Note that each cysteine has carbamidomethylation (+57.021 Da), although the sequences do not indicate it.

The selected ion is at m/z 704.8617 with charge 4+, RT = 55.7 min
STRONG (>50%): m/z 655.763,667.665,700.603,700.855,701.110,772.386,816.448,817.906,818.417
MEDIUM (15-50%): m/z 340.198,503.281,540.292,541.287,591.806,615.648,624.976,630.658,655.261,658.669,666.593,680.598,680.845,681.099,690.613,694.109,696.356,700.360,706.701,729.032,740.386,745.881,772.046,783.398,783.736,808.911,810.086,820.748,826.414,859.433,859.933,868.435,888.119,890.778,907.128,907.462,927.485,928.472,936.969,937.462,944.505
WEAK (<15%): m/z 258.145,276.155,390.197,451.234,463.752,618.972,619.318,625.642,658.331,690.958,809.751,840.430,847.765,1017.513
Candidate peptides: {"PGGKEETPGQRPAVTETHQLAELNEK": "99%"}
Modifications: none | Monoisotopic mass: 2815.4100 Da | Precursor mass error: +2.7 ppm | Bonds covered: 16 of 25 | From protein: Serine/arginine repetitive matrix protein 2 (SRRM2, Q9UQ35) | Residues: 105-130 | Neutral mass: 2815.418 Da
Assigned peaks: 816.448 (y7), 701.110 (p-NH3++++ iso2), 700.855 (p-NH3++++ iso1), 667.665 (b19+++), 700.603 (p-NH3++++), 772.386 (b22+++ iso1), 817.906 (b16++), 944.505 (y8), 868.435 (b17++), 680.845 (y25++++ iso1), 907.462 (y25+++ iso1), 591.806 (y10++), 826.414 (y22+++), 937.462 (b18++ iso1), 783.736 (y21+++ iso1), 681.099 (y25++++ iso2), 700.360 (p-H2O++++), 772.046 (b22+++), 340.198 (b4), 729.032 (b21+++), 541.287 (y9++), 624.976 (b18+++), 859.933 (b17-NH3++), 936.969 (b18++), 927.485 (y8-NH3), 680.598 (y25++++), 810.086 (b23+++ iso1), 859.433 (b17-H2O++), 706.701 (y19+++), 740.386 (y20+++), 503.281 (y4), 907.128 (y25+++), 808.911 (b16-H2O++), 783.398 (y21+++), 890.778 (b25+++), 888.119 (y24+++), 847.765 (b24+++), 451.234 (b5-H2O), 258.145 (y2-H2O), 463.752 (y8-H2O++), 276.155 (y2), 809.751 (b23+++), 390.197 (y3), 840.430 (y15++)

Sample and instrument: The biological source of the sample is Homo sapiens. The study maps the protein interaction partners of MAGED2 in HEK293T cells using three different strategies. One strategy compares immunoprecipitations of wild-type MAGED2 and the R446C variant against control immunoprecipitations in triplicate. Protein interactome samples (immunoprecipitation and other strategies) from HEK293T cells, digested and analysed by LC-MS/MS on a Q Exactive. Sample conditions: strain: HEK293T; material: cells. The spectra were recorded with HCD fragmentation.